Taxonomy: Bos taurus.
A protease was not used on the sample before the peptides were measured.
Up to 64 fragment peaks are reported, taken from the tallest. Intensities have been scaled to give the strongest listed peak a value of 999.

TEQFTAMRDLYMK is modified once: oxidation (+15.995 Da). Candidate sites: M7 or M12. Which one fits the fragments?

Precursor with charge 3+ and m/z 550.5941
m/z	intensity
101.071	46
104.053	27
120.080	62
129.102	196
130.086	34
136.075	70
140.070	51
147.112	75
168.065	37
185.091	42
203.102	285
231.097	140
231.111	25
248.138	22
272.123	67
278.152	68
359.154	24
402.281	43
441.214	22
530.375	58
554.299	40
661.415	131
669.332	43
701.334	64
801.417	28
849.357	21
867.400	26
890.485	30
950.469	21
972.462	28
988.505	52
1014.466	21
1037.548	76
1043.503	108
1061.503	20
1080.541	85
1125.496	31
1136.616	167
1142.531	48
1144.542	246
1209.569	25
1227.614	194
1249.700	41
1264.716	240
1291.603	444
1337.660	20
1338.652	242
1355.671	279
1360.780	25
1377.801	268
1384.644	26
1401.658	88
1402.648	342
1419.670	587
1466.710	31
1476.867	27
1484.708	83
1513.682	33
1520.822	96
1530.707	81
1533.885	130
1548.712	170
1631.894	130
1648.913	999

The modification is placed on M7, which gives TEQFTAM(ox)RDLYMK. y2 at 278.152, y4 at 554.299 and y5 at 669.332: consistent with M7, not with M12.

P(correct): 99%
Identified fragments: 101.071 immonium Q | 104.053 immonium M | 120.080 immonium F | 129.102 y1-H2O | 130.086 y1-NH3 | 136.075 immonium Y | 147.112 y1 | 203.102 a2 | 231.097 b2 | 278.152 y2 | 359.154 b3 | 441.214 y3 | 554.299 y4 | 669.332 y5 | 701.334 y11-H2O++ | 972.462 y7 | 1043.503 y8 | 1080.541 y9-CH4SO | 1144.542 y9 | 1227.614 y10-CH4SO | 1291.603 y10 | 1355.671 y11-CH4SO | 1401.658 y11-H2O | 1402.648 y11-NH3 | 1419.670 y11 | 1484.708 y12-CH4SO | 1530.707 y12-H2O | 1548.712 y12
Likely interfering peptide: DGVIKVFNDMKVRK, charge 3, m/z 550.31; its peaks: 272.123 b3 | 402.281 y3 | 530.375 y4 | 661.415 y5 | 890.485 y7 | 988.505 b9 | 1037.548 y8 | 1136.616 y9 | 1264.716 y10 | 1377.801 y11 | 1476.867 y12 | 1533.885 y13